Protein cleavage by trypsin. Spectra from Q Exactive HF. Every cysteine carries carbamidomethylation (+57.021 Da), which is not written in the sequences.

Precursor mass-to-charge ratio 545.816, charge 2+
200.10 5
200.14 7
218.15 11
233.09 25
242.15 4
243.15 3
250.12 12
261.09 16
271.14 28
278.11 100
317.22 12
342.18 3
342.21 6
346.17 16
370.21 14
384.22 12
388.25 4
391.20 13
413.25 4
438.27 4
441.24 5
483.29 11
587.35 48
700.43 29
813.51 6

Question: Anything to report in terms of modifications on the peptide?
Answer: None to report.

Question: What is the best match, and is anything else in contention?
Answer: YNILAAGAVAK (prob. 99%)

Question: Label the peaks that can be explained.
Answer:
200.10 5 internal-AAG
200.14 7 y2-H2O+
218.15 11 y2+
233.09 25 ?
242.15 4 internal-AVA
243.15 3 ?
250.12 12 a2+
261.09 16 b2-NH3+
271.14 28 internal-AAGA
278.11 100 b2+
317.22 12 y3+
342.18 3 ?
342.21 6 ?
346.17 16 ?
370.21 14 ?
384.22 12 ?
388.25 4 y4+
391.20 13 b3+
413.25 4 ?
438.27 4 ?
441.24 5 ?
483.29 11 ?
587.35 48 y7+
700.43 29 y8+
813.51 6 y9+

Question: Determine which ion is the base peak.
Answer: What appears at m/z 278.11 is b2+, namely the first 2 residues (YN), charge 1+.

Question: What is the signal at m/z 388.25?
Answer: The m/z 388.25 peak is y4+, meaning the last 4 residues (AVAK), charge 1+.